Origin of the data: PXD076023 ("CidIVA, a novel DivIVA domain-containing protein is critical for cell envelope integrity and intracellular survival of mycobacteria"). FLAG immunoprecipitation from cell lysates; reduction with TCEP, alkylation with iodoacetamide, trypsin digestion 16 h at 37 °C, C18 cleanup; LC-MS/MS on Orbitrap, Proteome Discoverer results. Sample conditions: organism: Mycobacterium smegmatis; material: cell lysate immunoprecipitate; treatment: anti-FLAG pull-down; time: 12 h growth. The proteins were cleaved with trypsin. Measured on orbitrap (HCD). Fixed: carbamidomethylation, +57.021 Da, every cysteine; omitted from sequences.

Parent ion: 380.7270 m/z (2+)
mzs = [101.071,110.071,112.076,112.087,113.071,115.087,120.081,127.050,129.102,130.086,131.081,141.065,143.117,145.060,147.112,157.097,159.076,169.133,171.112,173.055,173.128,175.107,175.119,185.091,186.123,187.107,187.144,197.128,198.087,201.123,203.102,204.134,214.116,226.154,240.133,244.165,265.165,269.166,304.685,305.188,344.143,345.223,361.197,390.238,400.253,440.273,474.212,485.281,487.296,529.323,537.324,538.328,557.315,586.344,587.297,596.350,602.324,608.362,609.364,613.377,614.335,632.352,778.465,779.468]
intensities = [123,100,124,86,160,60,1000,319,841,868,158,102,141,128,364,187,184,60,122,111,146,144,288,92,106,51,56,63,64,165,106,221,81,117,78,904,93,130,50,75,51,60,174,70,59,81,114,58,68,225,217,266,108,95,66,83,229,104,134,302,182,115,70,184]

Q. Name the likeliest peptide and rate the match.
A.
1) FGRPVGK - good, 90%

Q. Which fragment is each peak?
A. Imm-R-NH3 = 112.087, Imm-F = 120.081, y1-H2O = 129.102, y1-NH3 = 130.086, y1 = 147.112, y2-H2O = 186.123, y2-NH3 = 187.107, y2 = 204.134, b3 = 361.197, y4 = 400.253, a5 = 529.323, b5 = 557.315, a6 = 586.344, y6-NH3 = 596.350, y6 = 613.377, b6 = 614.335
Looks chimeric with: TTGVGLAPHKR (3+), giving y1 = 175.119, b2 = 203.102, y3 = 440.273, y4 = 537.324, y5 = 608.362, y7 = 778.465